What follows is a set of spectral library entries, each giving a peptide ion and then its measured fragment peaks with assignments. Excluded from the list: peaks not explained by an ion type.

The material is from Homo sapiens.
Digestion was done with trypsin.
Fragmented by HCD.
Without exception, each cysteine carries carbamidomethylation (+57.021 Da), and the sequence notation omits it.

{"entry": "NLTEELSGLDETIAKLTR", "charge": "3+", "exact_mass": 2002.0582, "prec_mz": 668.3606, "mass": [102.055,175.119,183.113,187.144,197.128,200.139,201.123,203.102,211.107,213.087,215.139,225.123,228.134,229.119,231.097,240.134,241.081,243.134,245.076,258.144,259.092,276.166,286.139,311.171,312.155,329.181,342.129,343.234,354.165,360.139,372.176,373.171,389.250,401.760,440.213,441.194,457.276,458.224,466.282,473.223,517.345,523.795,569.256,580.337,587.266,588.382,608.847,643.358,652.363,662.355,699.900,701.465,708.905,764.421,773.426,802.513,828.942,829.443,837.947,879.465,888.471,931.555,1028.568,1046.582,1159.666,1216.687,1303.719,1416.801], "ab": [4,6,19,2,2,100,3,9,5,4,6,1,35,1,19,1,2,3,2,2,7,7,1,8,5,8,3,1,4,20,2,3,11,2,3,1,1,1,4,4,8,5,1,3,2,15,15,2,30,3,2,7,19,6,15,8,4,5,14,3,29,8,1,16,3,10,13,2], "label": ["imm E","y1","internal LS-H2O","internal LT-CO","internal LT-H2O","a2","internal LS","internal TE-CO","b2-NH3","internal TE-H2O","internal LT","internal EL-H2O","b2","internal LD","internal TE","internal LSG-H2O","internal EE-H2O","internal EL","internal DE","internal LSG","internal EE","y2","internal GLD","b3-H2O","b3-NH3","b3","internal TEE-H2O","internal KLT","internal EEL-H2O","internal TEE","internal EEL","internal SGLD","y3","y7²⁺","b4-H2O","b4-NH3","y8-H2O²⁺","b4","y8²⁺","internal LTEE","y4","y9²⁺","b5-H2O","y10²⁺","b5","y5","y11²⁺","y12-H2O²⁺","y12²⁺","parent-H2O³⁺","y13-H2O²⁺","y6","y13²⁺","y14-H2O²⁺","y14²⁺","y7","y15-H2O²⁺","y15-H2O²⁺+i","y15²⁺","y16-H2O²⁺","y16²⁺","y8","y9-H2O","y9","y10","y11","y12","y13"]}
Certainty: 99%

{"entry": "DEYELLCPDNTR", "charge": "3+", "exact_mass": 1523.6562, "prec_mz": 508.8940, "mass": [102.055,133.043,136.075,158.092,175.118,217.081,227.066,245.076,276.165,301.648,327.129,372.658,373.182,390.208,406.196,408.139,488.208,505.236,519.167,537.182,584.280,585.260,602.288,622.266,650.262,762.318], "ab": [15,53,58,4,21,24,3,37,4,13,5,4,6,39,12,18,6,23,3,22,4,8,100,3,7,15], "label": ["imm E","imm C(cam)","imm Y","y1-NH3","y1","a2","b2-H2O","b2","y2","y5²⁺","internal PDN","y6-H2O²⁺","y3-NH3","y3","internal YEL","b3","y4-NH3","y4","b4-H2O","b4","y5-H2O","y5-NH3","y5","a5","b5","y6"]}
Certainty: 99%

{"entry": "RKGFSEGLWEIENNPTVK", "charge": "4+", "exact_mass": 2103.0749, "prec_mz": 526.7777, "mass": [147.114,159.092,426.272,438.244,444.284,558.326,595.808,643.345,672.372,705.371,762.393,783.396,801.415,847.481,875.473,914.489,1025.534,1033.556,1061.549,1062.555], "ab": [8,100,4,5,25,6,15,6,25,6,18,6,21,27,35,9,5,8,8,9], "label": ["y1","imm W","y4-H2O","b8²⁺","y4","y5","b10²⁺","b11-H2O²⁺","y6","b6","b7","y7-H2O","y7","a8","b8","y8","y9-H2O","a9","b9","b9+i"]}
Certainty: 99%

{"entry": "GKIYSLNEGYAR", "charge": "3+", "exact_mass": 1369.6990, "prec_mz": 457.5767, "mass": [112.089,136.077,158.094,169.100,173.130,175.121,186.126,193.100,201.126,216.100,221.094,226.084,228.139,229.133,244.096,246.159,249.162,277.156,281.200,299.211,346.179,364.191,392.199,409.224,434.279,462.279,466.246,521.311,531.297,549.312,577.279,595.290,634.401,644.384,662.398,692.306,709.332,776.436], "ab": [1,51,3,1,16,25,20,3,5,3,2,3,2,11,5,52,8,3,15,10,3,9,2,32,3,16,100,3,13,18,12,47,3,3,8,26,31,5], "label": ["imm R-NH3","imm Y","y1-NH3","b2-NH3","internal SL-CO","y1","b2","internal GY-CO","internal SL","internal NE-CO","internal GY","internal NE-H2O","internal LN","y2-NH3","internal NE","y2","internal IY-CO","internal IY","b3-H2O","b3","internal IYS-H2O","internal IYS","y3-NH3","y3","a4","b4","y4","a5","b5-H2O","b5","y5-H2O","y5","a6","b6-H2O","b6","y6-NH3","y6","b7"]}
Certainty: 99%